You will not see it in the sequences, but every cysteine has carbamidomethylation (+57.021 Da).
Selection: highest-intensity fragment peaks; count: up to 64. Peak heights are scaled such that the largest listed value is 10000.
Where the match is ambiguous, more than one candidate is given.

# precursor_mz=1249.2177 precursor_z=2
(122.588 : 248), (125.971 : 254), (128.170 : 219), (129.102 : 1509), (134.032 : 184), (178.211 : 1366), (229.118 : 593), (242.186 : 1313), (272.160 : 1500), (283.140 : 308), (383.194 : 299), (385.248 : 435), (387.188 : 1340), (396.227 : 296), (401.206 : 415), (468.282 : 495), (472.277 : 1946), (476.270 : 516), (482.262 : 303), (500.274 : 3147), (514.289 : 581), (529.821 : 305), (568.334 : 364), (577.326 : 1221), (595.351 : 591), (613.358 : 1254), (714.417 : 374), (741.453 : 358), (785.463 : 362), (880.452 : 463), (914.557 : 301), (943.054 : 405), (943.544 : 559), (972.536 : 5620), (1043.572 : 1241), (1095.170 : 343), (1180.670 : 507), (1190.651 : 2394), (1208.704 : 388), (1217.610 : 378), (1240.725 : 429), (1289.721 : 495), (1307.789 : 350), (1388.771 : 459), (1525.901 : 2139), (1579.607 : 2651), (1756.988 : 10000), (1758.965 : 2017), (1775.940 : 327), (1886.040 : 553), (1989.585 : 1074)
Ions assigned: y(4)+ 476.270 | y(5)+ 577.326 | y(9)+ 972.536 | y(10)+ 1043.572 | y(11)+ 1190.651 | y(12)+ 1289.721 | y(13)+ 1388.771 | y(17)+ 1756.988 | y(18)++ 943.054 | b(2)+ 229.118 | b(4)+ 387.188 | b(5)+ 500.274 | b(6)+ 613.358 | b(7)+ 741.453 | b(12)+ 1208.704 | b(13)+ 1307.789 | b(15)+ 1525.901 | y(1)-H2O+ 129.102 | b(5)-H2O+ 482.262 | b(6)-H2O+ 595.351 | a(5)+ 472.277 | parent-NH3++ 1240.725 | int LK 242.186 | int TGI 272.160 | int PAN 283.140 | int TGIL 385.248 | int PANI 396.227 | int ETGI 401.206 | int PGTIV 468.282
Plausible peptides:
- VETGILKPGTIVVFAPANITTEVK (prob. 99%)
Mods: none; Calculated mass: 2496.4203 Da; Precursor mass error: +0.2 ppm; Observed mass: 2496.421 Da; Residues the ladder does not order: V1-E2, T3-G4, P8-I11, P16-I19, T21-K24

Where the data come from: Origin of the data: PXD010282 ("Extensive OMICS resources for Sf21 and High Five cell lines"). Organisms in this study: Spodoptera frugiperda and Trichoplusia ni. Conditions of this sample: strain: High Five; material: cells; extract: tryptic peptides, high pH reversed-phase prefractionated; method: MaxQuant Andromeda peak list, HCD FTMS. The protease here was trypsin. Where isotope peaks gave a fragment's charge, it was converted to its singly charged m/z.